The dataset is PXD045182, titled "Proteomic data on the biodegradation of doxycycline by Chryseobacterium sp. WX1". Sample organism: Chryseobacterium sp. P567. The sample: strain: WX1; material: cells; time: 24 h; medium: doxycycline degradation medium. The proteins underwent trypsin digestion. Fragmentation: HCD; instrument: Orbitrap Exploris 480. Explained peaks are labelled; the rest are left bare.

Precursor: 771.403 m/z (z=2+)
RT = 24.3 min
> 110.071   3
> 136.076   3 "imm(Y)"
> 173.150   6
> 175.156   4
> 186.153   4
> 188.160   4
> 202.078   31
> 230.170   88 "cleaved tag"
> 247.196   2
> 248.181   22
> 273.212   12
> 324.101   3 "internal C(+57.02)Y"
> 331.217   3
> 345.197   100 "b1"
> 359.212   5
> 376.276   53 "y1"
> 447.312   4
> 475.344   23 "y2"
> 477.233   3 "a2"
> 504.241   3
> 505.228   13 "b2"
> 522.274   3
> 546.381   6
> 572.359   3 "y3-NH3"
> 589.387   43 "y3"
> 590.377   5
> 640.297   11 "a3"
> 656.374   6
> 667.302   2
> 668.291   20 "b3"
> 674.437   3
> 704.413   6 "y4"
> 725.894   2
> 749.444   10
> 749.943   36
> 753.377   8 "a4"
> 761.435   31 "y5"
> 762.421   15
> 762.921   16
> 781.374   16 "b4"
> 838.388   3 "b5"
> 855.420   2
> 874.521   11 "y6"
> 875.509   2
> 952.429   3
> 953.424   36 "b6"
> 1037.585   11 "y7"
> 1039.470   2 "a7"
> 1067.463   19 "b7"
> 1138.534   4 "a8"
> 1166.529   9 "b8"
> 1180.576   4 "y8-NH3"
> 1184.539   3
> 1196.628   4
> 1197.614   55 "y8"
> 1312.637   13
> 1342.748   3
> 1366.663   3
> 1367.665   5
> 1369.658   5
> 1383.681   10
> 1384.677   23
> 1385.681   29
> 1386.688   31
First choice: (+229.16)-N(+0.98)C(+57.02)YIGDNVK(+229.16)
Assignment confidence: 0.99
Molecular formula: C61[13C]8H110N14[15N]2O21S
Monoisotopic mass: 1540.7961 Da
Explained intensity: 63%
Measured neutral mass: 1540.791 Da
Residues whose order the peaks leave open: none